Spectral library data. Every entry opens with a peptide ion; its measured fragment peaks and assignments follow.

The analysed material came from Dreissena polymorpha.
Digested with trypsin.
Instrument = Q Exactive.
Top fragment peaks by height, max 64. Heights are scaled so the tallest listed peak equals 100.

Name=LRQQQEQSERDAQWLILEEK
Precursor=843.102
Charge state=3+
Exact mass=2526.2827
M/Z,abundance,Ion
175.119,26,
201.124,7,
212.868,48,
215.138,10,int(LE-CO)
228.133,8,
240.134,28,
242.187,7,
243.134,12,int(LE)
253.167,7,b2-NH3+
258.145,57,y2-H2O+
261.158,7,
270.189,7,b2+
271.174,7,
272.171,36,
276.155,44,y2+
302.097,9,
325.188,7,
333.190,8,
342.217,7,
359.264,11,
371.229,9,
373.132,8,
387.187,31,y3-H2O+
402.283,8,
470.297,14,
484.311,8,
518.282,35,y4+
583.380,26,
631.360,7,y5+
699.836,36,b11++
700.346,29,
783.412,9,b6+
785.395,10,
799.388,69,b13++
837.432,11,prec-NH3+++
840.403,13,
870.437,10,
878.428,33,
892.426,77,b14++
893.441,8,
920.447,23,
934.965,29,
935.471,41,
948.972,100,b15++
991.514,40,
1005.511,85,b16++
1010.508,13,
1048.053,30,
1062.056,31,b17++
1062.561,45,b17++ isotope
1063.040,13,
1071.542,9,
1112.578,23,
1126.584,56,b18++
1127.559,40,b9+
1177.588,10,
1182.572,24,b19-NH3++
1191.123,38,
1191.599,41,
1199.593,10,
1219.558,65,
1345.632,20,
1416.666,23,
//
Chance of being right: 0.99

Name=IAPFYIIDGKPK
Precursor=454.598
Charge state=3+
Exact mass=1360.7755
M/Z,abundance,Ion
102.055,6,
104.053,5,
110.071,6,
120.081,64,F immonium
129.102,96,y1-H2O+
130.086,9,y1-NH3+
136.076,40,Y immonium
144.081,5,
147.112,20,y1+
157.133,66,a2+
159.091,5,
169.096,8,int(AP)
175.119,27,
183.113,6,
185.128,40,b2+
186.123,33,int(GK)
199.180,17,int(II-CO)
201.124,6,
214.226,15,
215.139,6,
217.133,88,int(PF-CO)
226.154,26,y2-H2O+
227.176,6,int(II)
239.161,5,
244.165,80,y2+
245.128,100,int(PF)
247.143,6,
249.159,20,int(YI-CO)
277.155,19,int(YI)
283.142,41,int(FY-CO)
288.202,6,
301.150,21,int(DGK)
311.140,9,int(FY)
372.262,6,y3+
380.198,6,
396.224,9,
408.192,91,int(PFY)
424.220,7,int(FYI)
429.282,34,y4+
493.279,21,
521.275,27,int(PFYI)
526.292,6,y5-H2O+
544.308,65,y5+
593.750,7,
594.241,8,
623.766,10,
657.396,47,y6+
770.469,26,y7+
933.539,22,y8+
934.529,7,
1080.605,10,y9+
//
Chance of being right: 0.99

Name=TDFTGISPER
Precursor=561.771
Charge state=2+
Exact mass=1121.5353
M/Z,abundance,Ion
84.045,18,E-H2O immonium
84.081,57,
86.097,100,L/I immonium
101.071,16,
102.056,13,E immonium
110.072,25,
115.087,7,
120.081,81,F immonium
127.086,13,
129.102,69,
130.065,13,
130.086,33,
131.118,6,
133.043,8,
136.076,18,
141.102,8,
147.059,10,
147.113,34,
155.081,6,
158.093,6,y1-NH3+
159.091,73,
171.076,13,
173.129,8,
175.119,28,y1+
189.087,12,a2+
199.180,10,
201.123,6,
215.139,6,
217.082,19,b2+
219.150,12,
221.127,6,
233.164,8,
242.150,6,
253.166,17,
270.192,7,
333.192,10,
356.135,10,
370.131,6,
401.214,6,y3+
404.225,6,
420.656,7,
434.652,11,
488.245,16,y4+
525.304,10,
532.283,7,
601.328,7,y5+
603.318,7,
616.300,15,
630.315,10,
658.352,31,y6+
685.329,18,
699.336,7,
700.373,12,
759.399,21,y7+
762.355,26,
790.347,30,
837.450,7,
853.345,11,
897.458,6,
906.470,10,y8+
948.429,32,b9+
976.425,10,
993.457,6,
994.439,7,
//
Chance of being right: 0.90